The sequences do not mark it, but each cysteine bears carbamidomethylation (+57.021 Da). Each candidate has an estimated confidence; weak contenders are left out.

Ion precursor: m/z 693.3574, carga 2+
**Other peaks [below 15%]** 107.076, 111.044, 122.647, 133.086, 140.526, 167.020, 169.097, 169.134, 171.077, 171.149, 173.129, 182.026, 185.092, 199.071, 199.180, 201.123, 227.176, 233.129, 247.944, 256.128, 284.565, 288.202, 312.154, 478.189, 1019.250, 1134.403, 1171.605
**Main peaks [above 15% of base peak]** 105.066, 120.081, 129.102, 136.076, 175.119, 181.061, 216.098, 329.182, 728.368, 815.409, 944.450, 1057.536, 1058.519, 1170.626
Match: SQLLESGYGYIR, 0.99
Modifications: none
Explained intensity: 59%
Bonds covered: 7 of 11
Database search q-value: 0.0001
Observed mass: 1384.700 Da
Residues the ladder does not order: S1-Q2, G7-Y10
Peak identities:
y1 +R 175.119
y2 +I 288.202
y6 728.368
y7 +S 815.409
y8 +E 944.450
y9 +L 1057.536
y10 +L 1170.626
b2 +SQ 216.098
b3 +L 329.182
b2-NH3 199.071
b3-NH3 312.154
LL-CO internal 199.180
LL internal 227.176
imm Y 136.076

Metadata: The proteins had been digested by trypsin. Instrument and fragmentation method: Q Exactive, HCD.